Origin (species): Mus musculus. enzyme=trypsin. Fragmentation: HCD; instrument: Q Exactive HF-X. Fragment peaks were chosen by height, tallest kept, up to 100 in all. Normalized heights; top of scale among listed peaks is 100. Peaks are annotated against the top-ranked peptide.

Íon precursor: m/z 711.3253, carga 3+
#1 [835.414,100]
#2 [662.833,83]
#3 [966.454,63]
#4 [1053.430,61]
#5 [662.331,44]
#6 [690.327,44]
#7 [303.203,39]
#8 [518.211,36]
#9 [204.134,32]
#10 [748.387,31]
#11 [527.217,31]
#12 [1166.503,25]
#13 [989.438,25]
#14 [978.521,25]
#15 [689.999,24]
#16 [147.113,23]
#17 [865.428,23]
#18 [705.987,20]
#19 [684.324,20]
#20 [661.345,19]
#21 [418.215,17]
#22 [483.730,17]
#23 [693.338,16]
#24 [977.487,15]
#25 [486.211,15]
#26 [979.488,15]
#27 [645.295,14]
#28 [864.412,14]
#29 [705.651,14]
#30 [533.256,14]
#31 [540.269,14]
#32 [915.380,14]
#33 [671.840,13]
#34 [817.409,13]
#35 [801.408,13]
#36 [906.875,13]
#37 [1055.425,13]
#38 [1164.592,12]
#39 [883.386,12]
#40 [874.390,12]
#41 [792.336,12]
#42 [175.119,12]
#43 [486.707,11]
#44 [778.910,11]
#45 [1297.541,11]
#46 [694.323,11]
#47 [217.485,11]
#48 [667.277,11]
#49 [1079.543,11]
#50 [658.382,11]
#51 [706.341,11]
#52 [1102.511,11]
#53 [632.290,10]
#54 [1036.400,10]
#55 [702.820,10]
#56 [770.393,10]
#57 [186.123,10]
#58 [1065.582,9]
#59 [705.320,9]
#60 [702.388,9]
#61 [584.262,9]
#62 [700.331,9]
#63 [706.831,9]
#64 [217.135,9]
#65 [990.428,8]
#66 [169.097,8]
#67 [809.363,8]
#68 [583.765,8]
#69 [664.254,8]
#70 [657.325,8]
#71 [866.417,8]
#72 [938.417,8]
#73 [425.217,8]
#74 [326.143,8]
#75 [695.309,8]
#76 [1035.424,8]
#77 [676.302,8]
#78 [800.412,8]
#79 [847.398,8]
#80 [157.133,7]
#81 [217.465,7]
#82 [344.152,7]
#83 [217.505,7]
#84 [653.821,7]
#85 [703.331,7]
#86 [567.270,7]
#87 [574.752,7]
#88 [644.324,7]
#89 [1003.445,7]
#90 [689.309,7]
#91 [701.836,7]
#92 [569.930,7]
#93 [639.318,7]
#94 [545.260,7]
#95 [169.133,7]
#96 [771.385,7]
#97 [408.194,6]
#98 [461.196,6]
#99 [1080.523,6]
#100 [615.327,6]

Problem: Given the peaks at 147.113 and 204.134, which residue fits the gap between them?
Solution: The separation is 57.021, consistent with glycine (G) at residue mass 57.021.

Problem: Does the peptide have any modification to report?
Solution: Yes, the following: oxidation on M6.

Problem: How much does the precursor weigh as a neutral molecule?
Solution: 2130.954 Da = 3 × (m/z − 1.00728).

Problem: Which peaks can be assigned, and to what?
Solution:
147.113  y1
186.123  y2-H2O
204.134  y2
303.203  y3
418.215  y8^2
461.196  b7-NH3^2
483.730  y9^2
518.211  b8-H2O^2
527.217  b8^2
533.256  y5
540.269  y10^2
574.752  b9-H2O^2
583.765  b9^2
584.262  b9^2 isotope
644.324  b5-H2O
645.295  b5-NH3
661.345  y6
662.331  b5
705.320  p-H2O^3
705.651  p-NH3^3
705.987  p-NH3^3 isotope
748.387  y7
792.336  b6-NH3
809.363  b6
817.409  y8-H2O
835.414  y8
906.875  b15-NH3^2
915.380  b15^2
938.417  b7
966.454  y9
989.438  b8-CH4SO
1035.424  b8-H2O
1036.400  b8-NH3
1053.430  b8
1079.543  y10
1102.511  b9-CH4SO
1166.503  b9
1297.541  b10

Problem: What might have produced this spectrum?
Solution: QFRTEM(ox)EDLMSSKDDVGK
Probability correct: 99%